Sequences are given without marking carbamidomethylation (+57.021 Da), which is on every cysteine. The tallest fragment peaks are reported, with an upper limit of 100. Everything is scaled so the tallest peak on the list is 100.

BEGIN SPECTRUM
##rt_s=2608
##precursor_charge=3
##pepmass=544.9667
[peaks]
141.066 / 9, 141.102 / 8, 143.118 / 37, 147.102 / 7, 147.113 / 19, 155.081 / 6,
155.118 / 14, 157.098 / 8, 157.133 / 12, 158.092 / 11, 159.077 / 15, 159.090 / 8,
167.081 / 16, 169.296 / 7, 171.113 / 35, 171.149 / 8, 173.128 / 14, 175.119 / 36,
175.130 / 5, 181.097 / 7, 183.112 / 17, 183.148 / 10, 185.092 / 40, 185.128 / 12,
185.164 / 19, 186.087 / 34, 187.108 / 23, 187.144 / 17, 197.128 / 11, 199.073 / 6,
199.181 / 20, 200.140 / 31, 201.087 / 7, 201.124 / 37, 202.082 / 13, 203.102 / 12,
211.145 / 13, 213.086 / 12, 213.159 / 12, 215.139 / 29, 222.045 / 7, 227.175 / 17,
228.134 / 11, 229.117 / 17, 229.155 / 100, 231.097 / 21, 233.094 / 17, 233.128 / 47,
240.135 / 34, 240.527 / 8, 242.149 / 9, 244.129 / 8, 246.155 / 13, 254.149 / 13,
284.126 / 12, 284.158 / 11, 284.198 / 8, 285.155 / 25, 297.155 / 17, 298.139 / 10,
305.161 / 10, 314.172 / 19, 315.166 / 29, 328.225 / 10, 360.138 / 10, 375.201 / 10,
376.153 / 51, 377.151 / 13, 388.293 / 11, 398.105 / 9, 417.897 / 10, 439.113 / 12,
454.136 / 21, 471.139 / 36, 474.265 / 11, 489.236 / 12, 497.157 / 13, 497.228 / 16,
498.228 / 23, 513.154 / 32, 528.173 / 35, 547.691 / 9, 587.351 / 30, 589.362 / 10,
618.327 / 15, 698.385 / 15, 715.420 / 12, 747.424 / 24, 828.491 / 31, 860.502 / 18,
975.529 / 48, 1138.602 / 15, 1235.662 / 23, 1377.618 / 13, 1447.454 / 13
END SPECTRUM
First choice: VANLPYDLTEEKLK [99%]
Modified residues: none
Elemental formula: C74H121N17O24
Calculated mass: 1631.8770 Da
Explained intensity: 16%
Protein's organism: Madurella mycetomatis
Termini: one end was not made by the enzyme
Labelled peaks: y8 = 975.529, a2 = 143.118, b2 = 171.113, b3 = 285.155, y6 = 747.424, y10 = 1235.662, y1 = 147.113, y7 = 860.502, y9 = 1138.602, y10^2+ = 618.327, y3 = 388.293

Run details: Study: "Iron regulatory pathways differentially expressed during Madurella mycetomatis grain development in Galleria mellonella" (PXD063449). Sample species: Madurella mycetomatis. Sample conditions: strain: MM55; material: mycelia; treatment: iron limitation; time: 7 days; medium: iron-deplete yeast nitrogen base with glucose and glutamine, pH 6.5; extract: SDS lysate, FASP tryptic digest. Cleaved with trypsin. Measured on Q Exactive (HCD).